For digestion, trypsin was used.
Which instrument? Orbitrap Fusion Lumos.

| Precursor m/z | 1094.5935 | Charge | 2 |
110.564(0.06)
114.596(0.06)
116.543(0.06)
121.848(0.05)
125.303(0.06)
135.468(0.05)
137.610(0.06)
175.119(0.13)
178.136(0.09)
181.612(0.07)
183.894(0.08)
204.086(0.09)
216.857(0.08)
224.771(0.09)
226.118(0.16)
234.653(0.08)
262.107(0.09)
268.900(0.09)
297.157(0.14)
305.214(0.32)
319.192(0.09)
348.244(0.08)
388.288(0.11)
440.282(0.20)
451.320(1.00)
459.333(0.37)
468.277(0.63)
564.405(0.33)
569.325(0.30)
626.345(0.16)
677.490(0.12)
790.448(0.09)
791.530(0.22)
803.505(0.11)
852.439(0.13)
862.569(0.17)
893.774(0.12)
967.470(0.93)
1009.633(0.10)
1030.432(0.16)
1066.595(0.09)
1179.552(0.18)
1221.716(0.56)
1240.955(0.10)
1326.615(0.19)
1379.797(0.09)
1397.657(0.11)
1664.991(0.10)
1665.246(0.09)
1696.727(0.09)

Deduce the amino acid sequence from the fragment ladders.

Precursor m/z 1094.5935 at 2+ works out to 2187.172 Da neutral mass.

Stepping through the y ions from the C-terminus, beginning from water plus a proton (19.018):
y1 451.320: +432.302 = K(+304.21)
y2 564.405: +113.085 = L/I
y3 677.490: +113.085 = L/I
y4 791.530: +114.040 = N
y5 862.569: +71.039 = A
y6 1009.633: +147.064 = F
y8 1221.716: +212.083 = possibly D + P (order not shown)
What is left from the last y ion to MH+: 966.46 = an unread stretch

Series: b; read from: N-terminus; start: a proton (1.007):
b1 468.277: +467.270 = Y with the terminal +304.21
b2 569.325: +101.048 = T
b3 626.345: +57.020 = G
b5 852.439: +226.094 = possibly E + P (order not shown)
b6 967.470: +115.031 = D
b8 1179.552: +212.082 = possibly D + P (order not shown)
b9 1326.615: +147.063 = F
b10 1397.657: +71.042 = A

These steps get as far as (tmtpro)-YTG<gap 226.094>D<gap 212.082>FANLLK(tmtpro), leaving the gaps open. L stands for leucine or isoleucine, which have the same mass.

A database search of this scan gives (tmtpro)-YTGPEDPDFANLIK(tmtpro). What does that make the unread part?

226.094 Da is PE, whose residues add up to 226.095.
212.082 Da is PD, whose residues add up to 212.080.
The whole peptide comes to 2187.171 Da, against 2187.172 measured.

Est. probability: 0.99
Marked peaks:
451.320: y1
967.470: b6
468.277: b1
1221.716: y8
564.405: y2
305.214: whole tag
569.325: b2
791.530: y4
440.282: a1
1326.615: b9
1179.552: b8
862.569: y5
626.345: b3
852.439: b5
677.490: y3
1397.657: b10
1009.633: y6